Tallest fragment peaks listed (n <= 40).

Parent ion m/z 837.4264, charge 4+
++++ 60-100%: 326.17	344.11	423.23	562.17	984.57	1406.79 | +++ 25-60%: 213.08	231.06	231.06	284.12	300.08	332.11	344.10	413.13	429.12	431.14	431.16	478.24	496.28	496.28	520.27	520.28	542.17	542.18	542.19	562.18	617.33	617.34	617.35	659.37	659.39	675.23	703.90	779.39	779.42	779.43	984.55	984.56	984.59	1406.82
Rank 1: [Acetyl]-ADDSEDVGPIEVPDAPPPPPPLDPEVIAQAEK (low, 60%) or anything else (low, 40%)
Peak assignments:
b3	344.11
b4-H2O	413.13
b4	431.14
b5-H2O	542.17
y6	659.37
y9	984.55

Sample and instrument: The biological source of the sample is Chlamydomonas reinhardtii. Phosphoproteomics of Chlamydomonas reinhardtii wild type and phototropin mutant cells to find kinases in the phototropin signaling pathway. Cells were dark acclimated and then exposed to blue light. Proteins were proteolysed with trypsin. Data acquired on TripleTOF 5600.